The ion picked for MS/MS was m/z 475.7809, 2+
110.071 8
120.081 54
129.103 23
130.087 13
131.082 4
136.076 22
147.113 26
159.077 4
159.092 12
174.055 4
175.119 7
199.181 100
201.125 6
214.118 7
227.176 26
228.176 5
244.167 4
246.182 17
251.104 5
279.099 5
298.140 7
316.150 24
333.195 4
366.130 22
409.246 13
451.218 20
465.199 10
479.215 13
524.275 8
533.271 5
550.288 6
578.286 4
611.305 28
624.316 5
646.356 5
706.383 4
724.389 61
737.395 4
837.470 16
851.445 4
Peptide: LLLSDYVK
Assignment confidence: 0.99
Mods: none
Calculated mass: 949.5484 Da
Precursor mass error: -1.2 ppm
Share of listed intensity explained: 73%
Cleavages seen: 7 of 7
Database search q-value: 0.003
Measured neutral mass: 949.547 Da
Order not fixed by the main ion series: none
Matched peaks: y1-H2O (129.10), y1-NH3 (130.09), imm Y (136.08), y1 (147.11), a2 (199.18), internal LS (201.13), b2 (227.18), y2 (246.18), internal DY-CO (251.10), internal DY (279.10), internal LSD-H2O (298.14), internal LSD (316.15), internal SDY (366.13), y3 (409.25), internal SDYV (465.20), internal LSDY (479.22), y4 (524.28), y5 (611.31), y6-H2O (706.38), y6 (724.39), y7 (837.47)

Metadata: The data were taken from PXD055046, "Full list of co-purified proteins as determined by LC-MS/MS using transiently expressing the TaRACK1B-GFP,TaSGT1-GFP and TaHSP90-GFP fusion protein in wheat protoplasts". The sample material stems from Triticum aestivum. Sample details: material: protoplasts; genotype: transient expression of TaSGT1-GFP; treatment: bait TaSGT1-GFP; time: 16 h after transfection; extract: immunoprecipitation eluate. Enzymatic digestion was performed using trypsin. Fragmentation technique: HCD.